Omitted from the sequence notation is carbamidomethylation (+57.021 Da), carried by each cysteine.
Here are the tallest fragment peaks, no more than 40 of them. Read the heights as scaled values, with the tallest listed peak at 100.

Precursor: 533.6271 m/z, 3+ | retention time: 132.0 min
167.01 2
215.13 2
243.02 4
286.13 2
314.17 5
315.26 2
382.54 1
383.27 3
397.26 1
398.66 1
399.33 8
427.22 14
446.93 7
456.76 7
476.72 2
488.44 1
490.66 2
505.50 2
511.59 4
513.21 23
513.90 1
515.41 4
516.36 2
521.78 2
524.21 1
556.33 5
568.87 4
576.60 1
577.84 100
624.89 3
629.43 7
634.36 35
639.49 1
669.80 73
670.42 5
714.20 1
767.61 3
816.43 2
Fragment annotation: 629.43 = y5 | 383.27 = y6^2 | 456.76 = y7^2 | 513.21 = y8^2 | 577.84 = y9^2 | 634.36 = y10^2 | 669.80 = y11^2 | 568.87 = y9-18^2 | 243.02 = b2-18 | 314.17 = b3-18 | 427.22 = b4-18 | 556.33 = b5-18 | 816.43 = b7-18
Top candidate: EMALELFK(+8.01)PFVMK(+8.01)
ID confidence: high
Chemical formula: C63[13C]12H119N11[15N]4O18S2; Bond coverage: 7 of 12; Stretches of unproven order: E1-M2, P9-K13

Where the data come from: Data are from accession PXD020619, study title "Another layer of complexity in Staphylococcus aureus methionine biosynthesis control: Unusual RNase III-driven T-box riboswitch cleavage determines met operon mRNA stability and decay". Sample species: Staphylococcus aureus subsp. aureus str. Newman. Enzyme: trypsin. MS/MS fragmentation: CID. MS2 resolution: low (0.5 m/z tolerance).